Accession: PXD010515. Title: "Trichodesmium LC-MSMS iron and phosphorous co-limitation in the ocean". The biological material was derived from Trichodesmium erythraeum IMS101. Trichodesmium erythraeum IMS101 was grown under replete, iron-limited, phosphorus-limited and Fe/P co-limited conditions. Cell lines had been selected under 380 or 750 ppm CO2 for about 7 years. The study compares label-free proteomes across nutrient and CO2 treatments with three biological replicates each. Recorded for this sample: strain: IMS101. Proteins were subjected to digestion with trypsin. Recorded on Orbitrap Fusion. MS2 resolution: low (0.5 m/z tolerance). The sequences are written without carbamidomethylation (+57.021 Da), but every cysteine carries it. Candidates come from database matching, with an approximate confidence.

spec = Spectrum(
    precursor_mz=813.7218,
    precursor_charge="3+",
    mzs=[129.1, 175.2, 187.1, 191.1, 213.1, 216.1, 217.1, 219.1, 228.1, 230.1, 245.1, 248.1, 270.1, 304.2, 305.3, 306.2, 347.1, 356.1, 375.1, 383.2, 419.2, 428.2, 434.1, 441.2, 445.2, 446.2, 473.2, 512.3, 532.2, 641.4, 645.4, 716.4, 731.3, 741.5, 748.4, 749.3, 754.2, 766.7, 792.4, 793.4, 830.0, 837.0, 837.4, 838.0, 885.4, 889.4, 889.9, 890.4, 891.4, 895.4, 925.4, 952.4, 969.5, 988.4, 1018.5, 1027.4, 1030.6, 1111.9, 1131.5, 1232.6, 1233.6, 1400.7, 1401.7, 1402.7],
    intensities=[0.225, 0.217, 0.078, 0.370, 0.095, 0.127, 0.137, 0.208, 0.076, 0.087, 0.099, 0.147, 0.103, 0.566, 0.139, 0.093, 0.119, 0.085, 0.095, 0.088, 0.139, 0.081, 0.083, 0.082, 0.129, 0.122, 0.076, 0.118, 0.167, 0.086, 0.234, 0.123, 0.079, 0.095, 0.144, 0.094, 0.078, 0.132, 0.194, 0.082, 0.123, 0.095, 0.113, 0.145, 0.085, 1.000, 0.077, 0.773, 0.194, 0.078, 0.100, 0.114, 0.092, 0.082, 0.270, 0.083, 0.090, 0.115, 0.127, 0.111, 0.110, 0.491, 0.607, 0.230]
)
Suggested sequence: AFSCADN(+0.98)GSKPATLEPFLIDER, 0.40; anything else, 0.60
Observed mass: 2438.144 Da
Assignments: y1 = 175.2 | a2 = 191.1 | b2 = 219.1 | y2 = 304.2 | y3 = 419.2 | y7^2 = 445.2 | y4 = 532.2 | y5 = 645.4 | y6 = 792.4 | y6 13C = 793.4 | y15^2 = 837.0 | y16-18^2 = 885.4 | y7 = 889.4 | b17-17^2 = 889.9 | y17^2 = 952.4 | y8 = 1018.5 | y9 = 1131.5 | y10 = 1232.6 | y12 = 1400.7